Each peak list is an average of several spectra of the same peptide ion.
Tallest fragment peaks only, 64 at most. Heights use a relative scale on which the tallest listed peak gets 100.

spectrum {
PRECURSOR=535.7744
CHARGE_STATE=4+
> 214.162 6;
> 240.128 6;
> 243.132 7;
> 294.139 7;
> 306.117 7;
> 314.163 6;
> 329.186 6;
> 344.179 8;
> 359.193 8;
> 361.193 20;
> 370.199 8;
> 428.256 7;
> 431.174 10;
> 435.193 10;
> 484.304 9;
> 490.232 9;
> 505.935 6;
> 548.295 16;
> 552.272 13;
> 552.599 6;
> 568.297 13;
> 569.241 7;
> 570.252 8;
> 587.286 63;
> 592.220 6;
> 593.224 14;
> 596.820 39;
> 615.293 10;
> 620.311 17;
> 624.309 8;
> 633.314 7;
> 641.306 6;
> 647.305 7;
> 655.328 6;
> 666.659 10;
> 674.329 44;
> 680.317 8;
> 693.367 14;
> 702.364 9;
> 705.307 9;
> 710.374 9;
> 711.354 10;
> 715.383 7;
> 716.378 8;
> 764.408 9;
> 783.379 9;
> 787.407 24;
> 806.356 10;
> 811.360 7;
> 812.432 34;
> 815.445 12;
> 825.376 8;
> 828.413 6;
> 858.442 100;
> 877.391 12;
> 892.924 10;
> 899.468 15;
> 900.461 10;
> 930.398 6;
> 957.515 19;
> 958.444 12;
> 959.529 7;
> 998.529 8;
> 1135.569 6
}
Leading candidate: AATLEHGMHPPVSPKPEWR
Reliability: 0.99
PTMs: none | Formula: C96H146N28O26S | Calculated mass: 2139.0684 Da | Matched intensity: 36% | Backbone bonds with an ion: 13 of 18 | Protein: Phosphoenolpyruvate carboxylase 1 (PEP1, P04711) | Stretches of unproven order: T3-E5, H6-G7, W18-R19
Peak labels:
- 294.139: y4++
- 344.179: int(TLE)
- 361.193: y2
- 490.232: y3
- 548.295: y9++
- 552.272: y14+++
- 552.599: y14+++ iso1
- 570.252: y4-NH3
- 587.286: y4
- 596.820: y10++
- 666.659: y17+++
- 680.317: b7
- 715.383: y5
- 783.379: a8
- 811.360: b8
- 812.432: y6
- 899.468: y7
- 900.461: y7 iso1
- 930.398: b9-H2O
- 998.529: y8

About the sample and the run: Sample species: Zea mays. Fragmentation by CID.